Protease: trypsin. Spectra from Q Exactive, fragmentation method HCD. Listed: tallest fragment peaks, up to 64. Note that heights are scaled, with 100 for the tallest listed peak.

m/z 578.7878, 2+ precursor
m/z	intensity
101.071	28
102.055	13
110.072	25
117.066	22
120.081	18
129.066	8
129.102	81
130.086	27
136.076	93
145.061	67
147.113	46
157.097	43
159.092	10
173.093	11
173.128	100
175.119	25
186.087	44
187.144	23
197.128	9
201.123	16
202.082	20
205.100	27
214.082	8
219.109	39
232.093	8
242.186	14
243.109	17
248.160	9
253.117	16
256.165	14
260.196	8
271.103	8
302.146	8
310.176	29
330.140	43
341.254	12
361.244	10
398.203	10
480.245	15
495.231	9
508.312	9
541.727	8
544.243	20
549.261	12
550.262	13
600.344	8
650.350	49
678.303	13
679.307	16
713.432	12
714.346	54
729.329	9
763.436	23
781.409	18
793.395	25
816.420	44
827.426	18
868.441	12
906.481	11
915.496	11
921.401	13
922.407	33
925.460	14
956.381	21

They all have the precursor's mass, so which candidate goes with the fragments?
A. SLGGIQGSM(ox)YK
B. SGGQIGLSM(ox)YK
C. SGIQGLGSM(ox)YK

Answer: B

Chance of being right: 0.99
Peak annotations:
136.076 Imm-Y
129.102 y1-H2O+
145.061 b2+
714.346 y6+
650.350 y6-CH4SO+
147.113 y1+
330.140 b4+
310.176 y2+
101.071 Imm-Q
130.086 y1-NH3+
763.436 y7-CH4SO+
117.066 a2+
202.082 b3+
544.243 y4+
827.426 y7+
243.109 GGQ internal
480.245 y4-CH4SO+
302.146 a4+